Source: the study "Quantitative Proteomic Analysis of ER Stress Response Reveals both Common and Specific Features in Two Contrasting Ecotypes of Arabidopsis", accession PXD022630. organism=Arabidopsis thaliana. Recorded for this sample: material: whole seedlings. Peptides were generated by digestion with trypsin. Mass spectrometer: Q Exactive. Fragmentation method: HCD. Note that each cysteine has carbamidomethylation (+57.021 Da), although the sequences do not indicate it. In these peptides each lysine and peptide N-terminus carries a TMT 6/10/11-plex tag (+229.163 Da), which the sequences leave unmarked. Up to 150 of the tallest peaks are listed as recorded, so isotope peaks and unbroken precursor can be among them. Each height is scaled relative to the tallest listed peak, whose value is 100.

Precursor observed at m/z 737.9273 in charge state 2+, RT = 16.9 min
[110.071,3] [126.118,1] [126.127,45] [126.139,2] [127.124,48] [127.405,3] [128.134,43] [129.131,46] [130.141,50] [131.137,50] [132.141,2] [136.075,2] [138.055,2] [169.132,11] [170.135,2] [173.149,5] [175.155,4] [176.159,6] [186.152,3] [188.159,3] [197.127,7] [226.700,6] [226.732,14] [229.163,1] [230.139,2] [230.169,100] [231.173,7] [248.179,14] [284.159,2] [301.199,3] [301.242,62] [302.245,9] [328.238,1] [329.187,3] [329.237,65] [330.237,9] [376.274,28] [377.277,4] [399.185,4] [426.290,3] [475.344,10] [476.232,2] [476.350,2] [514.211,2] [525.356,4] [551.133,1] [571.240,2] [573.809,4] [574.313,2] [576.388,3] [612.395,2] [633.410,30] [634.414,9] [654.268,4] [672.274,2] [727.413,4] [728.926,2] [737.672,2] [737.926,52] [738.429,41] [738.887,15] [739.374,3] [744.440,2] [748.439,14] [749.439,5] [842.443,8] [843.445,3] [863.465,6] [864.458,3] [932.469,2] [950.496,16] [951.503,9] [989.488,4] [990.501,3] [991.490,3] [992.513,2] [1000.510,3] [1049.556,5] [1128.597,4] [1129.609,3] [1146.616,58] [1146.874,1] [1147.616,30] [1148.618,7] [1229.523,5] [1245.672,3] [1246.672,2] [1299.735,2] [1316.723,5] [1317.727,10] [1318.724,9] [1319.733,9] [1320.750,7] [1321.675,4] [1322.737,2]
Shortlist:
* VPVSDDGTVK - 0.99
Formula: C59[13C]8H113N13[15N]2O21 | Explained intensity: 84% | Bonds covered: 9 of 9 | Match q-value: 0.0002 | Neutral mass: 1473.840 Da
Ions assigned: 230.17 = tag ion, 329.24 = b1, 301.24 = a1, 1146.62 = y9, 737.93 = p++, 130.14 = reporter, 131.14 = reporter, 127.12 = reporter, 129.13 = reporter, 126.13 = reporter, 128.13 = reporter, 738.43 = p++ isotope, 1147.62 = y9 isotope, 633.41 = y4, 376.27 = y1, 950.50 = y7, 748.44 = y5, 169.13 = internal PV-CO, 475.34 = y2, 634.41 = y4 isotope, 330.24 = b1 isotope, 302.25 = a1 isotope, 951.50 = y7 isotope, 842.44 = b6, 231.17 = tag ion isotope, 1148.62 = y9 2nd isotope, 197.13 = internal PV, 863.47 = y6, 749.44 = y5 isotope, 1049.56 = y8, 377.28 = y1 isotope, 525.36 = b3, 727.41 = b5, 1128.60 = y9-H2O, 573.81 = y9++, 399.19 = internal PVSD, 1129.61 = y9-H2O isotope, 843.45 = b6 isotope, 1000.51 = b8, 864.46 = y6 isotope, 426.29 = b2, 576.39 = y3, 284.16 = internal PVS, 728.93 = p-H2O++, 132.14 = reporter isotope, 170.14 = internal PV-CO isotope, 514.21 = internal PVSDD, 571.24 = internal PVSDDG, 574.31 = y9++ isotope, 476.35 = y2 isotope, 612.40 = b4, 126.12 = reporter